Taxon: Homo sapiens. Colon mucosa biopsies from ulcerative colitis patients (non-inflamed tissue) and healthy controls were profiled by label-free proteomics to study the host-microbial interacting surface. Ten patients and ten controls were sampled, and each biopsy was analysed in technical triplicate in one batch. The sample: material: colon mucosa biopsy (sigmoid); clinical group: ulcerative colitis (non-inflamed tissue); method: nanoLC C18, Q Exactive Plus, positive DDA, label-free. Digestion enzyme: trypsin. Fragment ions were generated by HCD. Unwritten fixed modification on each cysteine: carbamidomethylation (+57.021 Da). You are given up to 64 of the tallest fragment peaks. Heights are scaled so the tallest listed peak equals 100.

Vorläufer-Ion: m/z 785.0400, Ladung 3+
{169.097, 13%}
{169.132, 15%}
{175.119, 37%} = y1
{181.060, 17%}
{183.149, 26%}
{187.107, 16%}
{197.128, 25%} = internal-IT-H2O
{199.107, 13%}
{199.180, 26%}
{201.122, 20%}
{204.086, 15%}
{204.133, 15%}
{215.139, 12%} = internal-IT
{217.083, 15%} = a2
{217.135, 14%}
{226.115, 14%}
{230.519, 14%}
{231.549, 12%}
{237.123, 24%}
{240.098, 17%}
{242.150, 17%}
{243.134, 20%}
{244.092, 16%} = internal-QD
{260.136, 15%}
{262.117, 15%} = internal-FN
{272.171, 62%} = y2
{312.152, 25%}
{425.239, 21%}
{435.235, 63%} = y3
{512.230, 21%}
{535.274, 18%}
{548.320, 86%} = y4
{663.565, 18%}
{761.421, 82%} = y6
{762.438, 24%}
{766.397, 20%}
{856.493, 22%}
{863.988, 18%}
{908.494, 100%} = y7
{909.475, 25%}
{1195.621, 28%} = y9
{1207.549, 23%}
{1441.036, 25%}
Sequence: DEGGNQQDEAITWFNVIYPR picked at isotope +1 (confidence 90%)
Formula: C104H150N28O35
Calculated mass: 2351.0818 Da
Protein match: Bifunctional arginine demethylase and lysyl-hydroxylase JMJD6 (JMJD6, Q6NYC1)
Precursor neutral mass: 2352.098 Da (M+1 peak)